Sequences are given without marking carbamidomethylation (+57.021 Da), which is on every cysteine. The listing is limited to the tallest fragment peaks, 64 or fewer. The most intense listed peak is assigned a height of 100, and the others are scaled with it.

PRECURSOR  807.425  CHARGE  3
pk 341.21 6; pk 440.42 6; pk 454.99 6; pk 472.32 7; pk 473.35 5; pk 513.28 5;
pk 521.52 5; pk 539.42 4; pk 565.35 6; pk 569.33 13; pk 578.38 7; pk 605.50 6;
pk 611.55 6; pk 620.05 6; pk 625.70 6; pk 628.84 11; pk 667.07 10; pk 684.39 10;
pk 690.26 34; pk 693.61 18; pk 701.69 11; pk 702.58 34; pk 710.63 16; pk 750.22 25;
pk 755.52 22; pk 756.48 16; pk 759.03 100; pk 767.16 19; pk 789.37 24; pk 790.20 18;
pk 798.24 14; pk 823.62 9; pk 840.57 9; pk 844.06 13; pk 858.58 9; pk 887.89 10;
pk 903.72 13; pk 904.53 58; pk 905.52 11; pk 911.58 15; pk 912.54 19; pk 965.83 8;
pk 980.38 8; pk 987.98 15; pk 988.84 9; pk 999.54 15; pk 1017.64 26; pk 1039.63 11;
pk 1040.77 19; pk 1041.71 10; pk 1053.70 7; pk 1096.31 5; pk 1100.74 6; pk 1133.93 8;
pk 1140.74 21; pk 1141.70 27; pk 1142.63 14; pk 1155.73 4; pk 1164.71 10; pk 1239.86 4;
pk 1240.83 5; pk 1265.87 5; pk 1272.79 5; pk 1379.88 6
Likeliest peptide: K[Label:13C(6)15N(2)]IAFHEPPINTFLPDSTYWK[Label:13C(6)15N(2)] (99%)
Monoisotopic mass: 2419.2547 Da; Cleavages seen: 7 of 19; Protein's organism: Staphylococcus aureus; Neutral mass: 2419.253 Da; Order taken from the database: K1-E6, P7-I9, P14-Y18, W19-K20
Explained peaks: 759.03 = b13++; 904.53 = y7; 690.26 = y11++; 702.58 = b12++; 1017.64 = y8; 789.37 = y6-H2O; 1040.77 = b18++; 693.61 = b12-H2O++; 999.54 = y8-H2O; 911.58 = b8-NH3; 569.33 = b10-H2O++; 844.06 = y14++; 628.84 = b11++; 905.52 = y7 iso1; 1164.71 = y9; 578.38 = b10++; 620.05 = b11-H2O++; 1379.88 = y11; 341.21 = y2; 1265.87 = y10; 521.52 = b9++; 1155.73 = b10

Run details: The sample was prepared from Staphylococcus aureus subsp. aureus str. Newman. Experimental condition: strain: Newman; material: cells; medium: chemically defined medium without methionine; treatment: methionine addition after methionine deprivation; dose: 10 mM methionine. The peptides result from digestion with trypsin. Fragments were measured at unit resolution, so match them within 0.5 m/z.